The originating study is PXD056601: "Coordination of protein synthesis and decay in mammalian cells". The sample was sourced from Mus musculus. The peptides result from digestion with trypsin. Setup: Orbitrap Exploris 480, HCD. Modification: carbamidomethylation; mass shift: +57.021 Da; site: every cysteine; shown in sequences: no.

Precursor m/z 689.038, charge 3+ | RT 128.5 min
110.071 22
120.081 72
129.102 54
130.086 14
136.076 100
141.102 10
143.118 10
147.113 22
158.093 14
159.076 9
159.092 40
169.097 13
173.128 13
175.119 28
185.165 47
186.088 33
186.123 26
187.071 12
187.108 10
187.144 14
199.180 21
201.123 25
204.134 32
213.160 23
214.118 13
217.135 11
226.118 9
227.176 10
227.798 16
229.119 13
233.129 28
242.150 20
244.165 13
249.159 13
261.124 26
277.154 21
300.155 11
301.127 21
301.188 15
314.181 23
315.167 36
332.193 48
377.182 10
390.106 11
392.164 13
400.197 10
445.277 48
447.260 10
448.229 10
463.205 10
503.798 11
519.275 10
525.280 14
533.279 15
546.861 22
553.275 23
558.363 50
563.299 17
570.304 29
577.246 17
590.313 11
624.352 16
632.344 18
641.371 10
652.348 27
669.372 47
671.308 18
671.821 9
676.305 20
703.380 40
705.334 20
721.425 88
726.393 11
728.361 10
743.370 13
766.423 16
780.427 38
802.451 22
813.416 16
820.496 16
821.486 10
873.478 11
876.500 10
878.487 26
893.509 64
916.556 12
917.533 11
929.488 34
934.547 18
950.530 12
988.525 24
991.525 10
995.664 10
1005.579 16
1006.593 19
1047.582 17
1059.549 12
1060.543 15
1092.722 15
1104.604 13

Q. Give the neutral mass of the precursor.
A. Using (m/z − 1.00728) × 3, the mass is 2064.092 Da.

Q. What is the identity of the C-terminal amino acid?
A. Lysine (K)

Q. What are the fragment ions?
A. 147.113: y1 +K | 204.134: y2 +G | 332.193: y3 +Q | 445.277: y4 +I | 558.363: y5 +L | 721.425: y6 +Y | 820.496: y7 +V | 1005.579: y9 +AN | 570.304: b5 | 669.372: b6 +V | 766.423: b7 +P | 929.488: b8 +Y | 130.086: y1-NH3 | 186.123: y2-H2O | 187.108: y2-NH3 | 314.181: y3-H2O | 315.167: y3-NH3 | 553.275: b5-NH3 | 652.348: b6-NH3 | 129.102: a2 | 377.182: internal NVY | 392.164: internal PYM | 400.197: internal WNV | 463.205: internal PYMA | 577.246: internal PYMAN | 136.076: imm(Y) | 159.092: imm(W)

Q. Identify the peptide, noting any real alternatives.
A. VGIWNVPYMANVYLIQGK, confident, 98%

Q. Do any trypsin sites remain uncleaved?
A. Zero.

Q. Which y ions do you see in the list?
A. y1, y2, y3, y4, y5, y6, y7 and y9.